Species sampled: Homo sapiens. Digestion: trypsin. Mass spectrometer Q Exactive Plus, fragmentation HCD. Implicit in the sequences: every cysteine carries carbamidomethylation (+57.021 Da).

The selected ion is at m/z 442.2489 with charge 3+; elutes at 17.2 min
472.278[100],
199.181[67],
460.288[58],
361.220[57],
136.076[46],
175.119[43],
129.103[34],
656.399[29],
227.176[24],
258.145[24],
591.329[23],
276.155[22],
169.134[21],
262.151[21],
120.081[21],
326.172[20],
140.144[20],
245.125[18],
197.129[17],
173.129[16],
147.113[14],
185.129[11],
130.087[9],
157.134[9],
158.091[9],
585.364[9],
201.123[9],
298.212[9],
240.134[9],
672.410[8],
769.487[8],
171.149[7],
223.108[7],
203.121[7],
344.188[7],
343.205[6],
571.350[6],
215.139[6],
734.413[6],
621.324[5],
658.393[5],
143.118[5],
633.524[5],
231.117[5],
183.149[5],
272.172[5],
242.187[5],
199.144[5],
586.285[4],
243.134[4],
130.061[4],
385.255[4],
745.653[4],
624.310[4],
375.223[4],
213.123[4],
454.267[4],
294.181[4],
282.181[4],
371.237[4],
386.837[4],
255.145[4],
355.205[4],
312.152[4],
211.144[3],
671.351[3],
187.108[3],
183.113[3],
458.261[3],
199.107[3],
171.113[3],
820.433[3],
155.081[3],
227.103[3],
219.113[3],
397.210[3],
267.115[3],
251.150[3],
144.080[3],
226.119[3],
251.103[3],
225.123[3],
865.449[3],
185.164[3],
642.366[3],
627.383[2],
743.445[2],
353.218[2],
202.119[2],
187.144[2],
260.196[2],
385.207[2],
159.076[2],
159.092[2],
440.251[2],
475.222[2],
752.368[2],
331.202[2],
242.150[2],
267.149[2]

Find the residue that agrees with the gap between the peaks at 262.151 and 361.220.
The distance between the peaks is 99.069, which fits the residue mass of valine (V), 99.068.

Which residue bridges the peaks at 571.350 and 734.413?
Gap of 163.063 observed, consistent with residue mass 163.063 for tyrosine (Y).

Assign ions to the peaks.
175.119 (y1 +R), 262.151 (y2 +S), 361.220 (y3 +V), 460.288 (y4 +V), 591.329 (y5 +M), 242.187 (b2 +LK), 571.350 (b5 +ELS), 734.413 (b6 +Y), 865.449 (b7 +M), 158.091 (y1-NH3), 245.125 (y2-NH3), 343.205 (y3-H2O), 353.218 (b3-H2O), 458.261 (internal KELS), 136.076 (imm Y)

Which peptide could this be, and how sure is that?
1. LKELSYMVVSR 0.98
Looks chimeric with: LLAIPVEK/2 at m/z 441.79, with 147.113 (y1), 227.176 (b2), 276.155 (y2), 298.212 (b3), 375.223 (y3), 472.278 (y4), 585.364 (y5), 656.399 (y6), 769.487 (y7)